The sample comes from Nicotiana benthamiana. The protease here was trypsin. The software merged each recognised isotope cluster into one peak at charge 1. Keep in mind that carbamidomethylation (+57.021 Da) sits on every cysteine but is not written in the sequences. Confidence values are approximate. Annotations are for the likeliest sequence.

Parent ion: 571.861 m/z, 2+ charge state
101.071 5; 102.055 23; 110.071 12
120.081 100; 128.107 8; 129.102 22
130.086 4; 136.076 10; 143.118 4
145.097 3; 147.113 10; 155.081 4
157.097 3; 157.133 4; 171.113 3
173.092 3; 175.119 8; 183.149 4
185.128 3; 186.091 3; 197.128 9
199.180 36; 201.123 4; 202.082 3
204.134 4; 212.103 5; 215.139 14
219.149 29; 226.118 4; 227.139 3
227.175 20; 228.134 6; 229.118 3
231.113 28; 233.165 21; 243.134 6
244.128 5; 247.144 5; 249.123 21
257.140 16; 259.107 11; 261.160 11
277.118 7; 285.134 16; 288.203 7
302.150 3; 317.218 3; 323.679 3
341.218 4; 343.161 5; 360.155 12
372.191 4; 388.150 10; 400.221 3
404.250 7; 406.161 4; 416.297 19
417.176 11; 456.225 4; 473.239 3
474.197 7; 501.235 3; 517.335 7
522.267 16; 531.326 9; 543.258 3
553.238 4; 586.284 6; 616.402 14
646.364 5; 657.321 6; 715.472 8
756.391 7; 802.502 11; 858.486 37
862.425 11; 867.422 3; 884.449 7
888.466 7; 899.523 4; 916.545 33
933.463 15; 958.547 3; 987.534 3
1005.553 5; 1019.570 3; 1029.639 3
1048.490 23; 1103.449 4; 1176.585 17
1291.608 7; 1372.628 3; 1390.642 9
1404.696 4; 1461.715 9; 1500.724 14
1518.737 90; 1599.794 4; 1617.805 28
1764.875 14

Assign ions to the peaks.
147.11 is y1+ +K, 204.13 is y2+ +G, 317.22 is y3+ +I, 404.25 is y4+ +S, 517.34 is y5+ +L, 616.40 is y6+ +V, 715.47 is y7+ +V, 802.50 is y8+ +S, 916.55 is y9+ +N, 1029.64 is y10+ +L, 227.18 is b2+ +LL, 341.22 is b3+ +N, 129.10 is y1-H2O+, 130.09 is y1-NH3+, 899.52 is y9-NH3+, 199.18 is a2+

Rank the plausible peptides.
{"LLNSVVLSIGK": "99%"}

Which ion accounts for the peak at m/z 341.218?
The ion b3+ gives the peak at m/z 341.218; it corresponds to the first 3 residues (LLN), charge 1+.